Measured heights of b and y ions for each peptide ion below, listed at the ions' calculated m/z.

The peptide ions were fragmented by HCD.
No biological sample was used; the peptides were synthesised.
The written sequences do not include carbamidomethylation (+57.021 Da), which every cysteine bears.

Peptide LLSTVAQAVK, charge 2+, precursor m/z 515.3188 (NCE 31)
[
147.113 ... 4 <y1>
227.175 ... 26 <b2>
246.181 ... 3 <y2>
314.207 ... 3 <b3>
317.218 ... 7 <y3>
445.277 ... 5 <y4>
516.314 ... 19 <y5>
615.382 ... 14 <y6>
716.430 ... 14 <y7>
803.462 ... 100 <y8>
916.546 ... 10 <y9>
]

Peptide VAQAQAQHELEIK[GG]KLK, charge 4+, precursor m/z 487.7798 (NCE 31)
[
147.113 ... 17 <y1>
171.113 ... 29 <b2>
260.197 ... 10 <y2>
299.171 ... 6 <b3>
315.719 ... 3 <y4++>
372.261 ... 4 <y5++>
388.292 ... 6 <y3>
484.284 ... 8 <y11+++>
550.649 ... 13 <y13+++>
557.845 ... 6 <y8++>
593.336 ... 6 <y14+++>
617.015 ... 7 <y15+++>
626.375 ... 22 <y9++>
630.430 ... 9 <y4>
690.404 ... 7 <y10++>
725.922 ... 51 <y11++>
743.514 ... 7 <y5>
789.952 ... 20 <y12++>
825.470 ... 100 <y13++>
872.556 ... 9 <y6>
985.640 ... 6 <y7>
1114.683 ... 7 <y8>
1251.742 ... 3 <y9>
]

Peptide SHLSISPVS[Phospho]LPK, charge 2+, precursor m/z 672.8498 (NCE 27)
[
147.113 ... 4 <y1>
225.098 ... 100 <b2>
244.166 ... 24 <y2>
338.182 ... 64 <b3>
357.250 ... 4 <y3>
425.214 ... 16 <b4>
524.248 ... 3 <y4>
538.298 ... 11 <b5>
623.316 ... 4 <y5>
625.330 ... 14 <b6>
629.334 ... 4 <y11++>
720.369 ... 8 <y6>
807.401 ... 16 <y7>
821.452 ... 4 <b8>
920.485 ... 8 <y8>
1007.517 ... 26 <y9>
1120.601 ... 22 <y10>
]

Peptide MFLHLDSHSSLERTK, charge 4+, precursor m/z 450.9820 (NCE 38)
[
147.113 ... 26 <y1>
216.134 ... 8 <y5+++>
248.160 ... 8 <y2>
279.116 ... 11 <b2>
319.842 ... 5 <y8+++>
323.698 ... 6 <y5++>
348.853 ... 2 <y9+++>
367.214 ... 7 <y6++>
404.262 ... 24 <y3>
410.730 ... 12 <y7++>
470.576 ... 17 <y12+++>
479.259 ... 25 <y8++>
508.271 ... 3 <y13+++>
522.775 ... 22 <y9++>
529.259 ... 4 <b4>
533.304 ... 47 <y4>
557.293 ... 3 <y14+++>
580.289 ... 13 <y10++>
636.831 ... 31 <y11++>
646.388 ... 40 <y5>
705.360 ... 22 <y12++>
733.420 ... 72 <y6>
820.452 ... 100 <y7>
957.511 ... 10 <y8>
1044.543 ... 13 <y9>
1159.570 ... 16 <y10>
1272.654 ... 5 <y11>
]

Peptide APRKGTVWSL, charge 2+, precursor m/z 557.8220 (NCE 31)
[
132.102 ... 22 <y1>
169.097 ... 13 <b2>
219.134 ... 77 <y2>
325.198 ... 7 <b3>
355.719 ... 12 <b7++>
405.213 ... 16 <y3>
448.759 ... 61 <b8++>
453.293 ... 7 <b4>
492.275 ... 77 <b9++>
504.282 ... 3 <y4>
510.315 ... 4 <b5>
522.303 ... 6 <y9++>
611.362 ... 16 <b6>
710.431 ... 100 <b7>
790.446 ... 3 <y7>
896.510 ... 62 <b8>
983.542 ... 6 <b9>
]

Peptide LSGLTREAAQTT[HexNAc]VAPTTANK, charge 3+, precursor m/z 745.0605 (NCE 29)
[
147.113 ... 3 <y1>
201.123 ... 5 <b2>
261.156 ... 11 <y2>
316.174 ... 4 <y6++>
332.193 ... 5 <y3>
433.241 ... 10 <y4>
564.804 ... 5 <b11++>
631.341 ... 84 <y6>
702.378 ... 57 <y7>
757.420 ... 4 <b7>
801.446 ... 23 <y8>
828.457 ... 5 <b8>
899.495 ... 9 <b9>
1017.029 ... 100 <y18++>
1027.553 ... 12 <b10>
1128.601 ... 5 <b11>
]

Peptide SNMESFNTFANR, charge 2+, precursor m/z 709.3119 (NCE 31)
[
175.119 ... 7 <y1>
202.082 ... 79 <b2>
289.162 ... 7 <y2>
333.123 ... 15 <b3>
360.199 ... 16 <y3>
462.165 ... 5 <b4>
507.267 ... 17 <y4>
549.197 ... 2 <b5>
608.315 ... 19 <y5>
722.358 ... 39 <y6>
869.426 ... 39 <y7>
956.458 ... 100 <y8>
1085.501 ... 53 <y9>
1216.542 ... 22 <y10>
]

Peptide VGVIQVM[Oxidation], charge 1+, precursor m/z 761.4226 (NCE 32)
[
157.097 ... 9 <b2>
166.053 ... 70 <y1>
256.166 ... 100 <b3>
265.122 ... 66 <y2>
369.250 ... 35 <b4>
393.180 ... 31 <y3>
497.308 ... 48 <b5>
506.264 ... 15 <y4>
596.377 ... 15 <b6>
]

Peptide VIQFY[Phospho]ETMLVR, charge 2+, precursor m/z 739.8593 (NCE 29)
[
175.119 ... 29 <y1>
213.160 ... 23 <b2>
274.187 ... 18 <y2>
341.218 ... 25 <b3>
387.271 ... 27 <y3>
518.312 ... 16 <y4>
569.754 ... 12 <y8++>
619.360 ... 22 <y5>
633.783 ... 36 <y9++>
690.325 ... 5 <y10++>
748.402 ... 14 <y6>
991.432 ... 55 <y7>
1138.500 ... 100 <y8>
1266.559 ... 4 <y9>
]

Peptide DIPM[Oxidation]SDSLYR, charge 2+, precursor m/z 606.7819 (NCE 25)
[
229.118 ... 2 <b2>
492.726 ... 100 <y8++>
740.357 ... 3 <y6>
887.393 ... 1 <y7>
984.445 ... 9 <y8>
]

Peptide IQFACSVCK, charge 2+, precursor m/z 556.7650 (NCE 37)
[
147.113 ... 11 <y1>
242.150 ... 57 <b2>
307.143 ... 100 <y2>
327.141 ... 2 <y5++>
389.218 ... 5 <b3>
406.212 ... 19 <y3>
493.244 ... 34 <y4>
653.275 ... 40 <y5>
724.312 ... 44 <y6>
871.380 ... 81 <y7>
999.439 ... 6 <y8>
]

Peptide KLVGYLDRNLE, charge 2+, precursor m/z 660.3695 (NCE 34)
[
148.060 ... 13 <y1>
242.186 ... 29 <b2>
261.145 ... 4 <y2>
341.255 ... 22 <b3>
398.276 ... 4 <b4>
530.301 ... 9 <b9++>
531.289 ... 27 <y4>
561.340 ... 4 <b5>
586.843 ... 7 <b10++>
646.315 ... 13 <y5>
759.400 ... 24 <y6>
922.463 ... 16 <y7>
979.484 ... 84 <y8>
1078.553 ... 100 <y9>
1191.637 ... 38 <y10>
]